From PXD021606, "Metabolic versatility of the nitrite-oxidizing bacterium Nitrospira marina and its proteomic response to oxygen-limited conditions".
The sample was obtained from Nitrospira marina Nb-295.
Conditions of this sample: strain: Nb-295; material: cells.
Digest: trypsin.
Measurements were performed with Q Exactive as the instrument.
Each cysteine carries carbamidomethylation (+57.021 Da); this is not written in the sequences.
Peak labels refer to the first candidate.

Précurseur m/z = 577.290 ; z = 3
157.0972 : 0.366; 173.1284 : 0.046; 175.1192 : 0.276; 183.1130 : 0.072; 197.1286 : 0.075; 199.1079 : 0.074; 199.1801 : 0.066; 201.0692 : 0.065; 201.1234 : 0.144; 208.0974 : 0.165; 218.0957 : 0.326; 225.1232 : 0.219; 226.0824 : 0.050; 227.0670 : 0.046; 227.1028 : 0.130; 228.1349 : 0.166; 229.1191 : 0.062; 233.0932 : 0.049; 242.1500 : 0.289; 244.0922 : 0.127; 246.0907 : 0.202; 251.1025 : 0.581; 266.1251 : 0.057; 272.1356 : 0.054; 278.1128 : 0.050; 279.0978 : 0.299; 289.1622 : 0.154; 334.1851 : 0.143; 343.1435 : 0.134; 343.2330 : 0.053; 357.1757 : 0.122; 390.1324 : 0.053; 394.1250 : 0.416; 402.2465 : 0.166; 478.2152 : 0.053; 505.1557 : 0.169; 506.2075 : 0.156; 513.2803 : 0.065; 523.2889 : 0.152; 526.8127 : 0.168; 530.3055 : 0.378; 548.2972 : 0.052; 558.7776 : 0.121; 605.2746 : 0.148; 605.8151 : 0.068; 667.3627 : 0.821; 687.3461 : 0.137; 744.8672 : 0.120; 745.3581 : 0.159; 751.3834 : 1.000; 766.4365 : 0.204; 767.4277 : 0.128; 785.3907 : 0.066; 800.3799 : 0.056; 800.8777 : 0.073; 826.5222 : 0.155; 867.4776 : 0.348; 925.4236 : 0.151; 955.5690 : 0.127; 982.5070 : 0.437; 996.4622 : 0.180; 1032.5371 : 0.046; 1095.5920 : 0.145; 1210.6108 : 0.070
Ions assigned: 175.12 [y1 +R], 289.16 [y2 +N], 402.25 [y3 +I], 530.31 [y4 +Q], 667.36 [y5 +H], 334.19 [y5^2+], 766.44 [y6 +V], 867.48 [y7 +T], 982.51 [y8 +D], 1095.59 [y9 +L], 548.30 [y9^2+], 1210.61 [y10 +D], 605.82 [y10^2+], 687.35 [y11^2+ +Y], 744.87 [y12^2+ +D], 242.15 [b2 +LQ], 357.18 [b3 +D], 272.14 [y2-NH3], 513.28 [y4-NH3], 800.38 [y13-NH3^2+], 225.12 [b2-NH3], 394.13 [DYD internal], 800.88 [y13-NH3^2+ iso1]
Rank 1: LQDYDLDTVHQINR
Posterior probability: 99%
Modifications: none
Matched intensity: 43%
Bonds covered: 12 of 13
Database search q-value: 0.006
Protein match: Nitrate oxidoreductase subunit alpha (NSPZN2_180002, A0ABM8RCL4)
Protein positions: 491-504
Measured neutral mass: 1728.848 Da
Peptide ends: one end was not made by the enzyme